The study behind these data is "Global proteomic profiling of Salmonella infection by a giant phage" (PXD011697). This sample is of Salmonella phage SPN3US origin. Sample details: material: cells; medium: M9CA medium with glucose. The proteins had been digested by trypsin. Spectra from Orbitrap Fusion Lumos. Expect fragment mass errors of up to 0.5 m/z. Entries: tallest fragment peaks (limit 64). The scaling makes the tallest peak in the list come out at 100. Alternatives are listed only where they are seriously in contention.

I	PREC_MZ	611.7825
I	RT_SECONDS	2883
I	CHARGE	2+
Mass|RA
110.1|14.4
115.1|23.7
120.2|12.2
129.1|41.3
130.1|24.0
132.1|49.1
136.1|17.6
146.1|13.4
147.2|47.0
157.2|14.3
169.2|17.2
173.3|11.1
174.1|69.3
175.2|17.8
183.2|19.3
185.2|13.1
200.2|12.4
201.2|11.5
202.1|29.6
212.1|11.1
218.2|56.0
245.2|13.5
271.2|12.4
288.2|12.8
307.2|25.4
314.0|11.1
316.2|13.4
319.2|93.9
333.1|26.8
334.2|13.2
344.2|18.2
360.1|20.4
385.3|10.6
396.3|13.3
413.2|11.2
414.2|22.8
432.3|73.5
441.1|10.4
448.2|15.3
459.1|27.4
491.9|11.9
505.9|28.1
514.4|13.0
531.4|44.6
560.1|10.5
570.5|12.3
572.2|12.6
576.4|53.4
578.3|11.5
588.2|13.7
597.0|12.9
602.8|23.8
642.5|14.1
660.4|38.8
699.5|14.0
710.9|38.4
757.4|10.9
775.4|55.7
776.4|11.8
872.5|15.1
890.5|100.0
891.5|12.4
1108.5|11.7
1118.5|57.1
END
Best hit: NW[Dioxidation]DDEVLTAK 0.90
PTMs: dioxidation on W2
Chemical formula: C52H79N13O21
Theoretical neutral mass: 1221.5513 Da
Mass error: -0.7 ppm
Explained intensity: 44%
Backbone bonds with an ion: 9 of 9
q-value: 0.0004
Species: Salmonella phage
Order not shown by the fragments: none
Labelled peaks: 129.1 (y1-H2O), 147.2 (y1), 200.2 (y2-H2O), 218.2 (y2), 316.2 (b2-NH3), 319.2 (y3), 333.1 (b2), 432.3 (y4), 448.2 (b3), 531.4 (y5), 602.8 (prec-H2O^2), 660.4 (y6), 757.4 (y7-H2O), 775.4 (y7), 776.4 (y7 13C), 872.5 (y8-H2O), 890.5 (y8), 891.5 (y8 13C), 1108.5 (y9)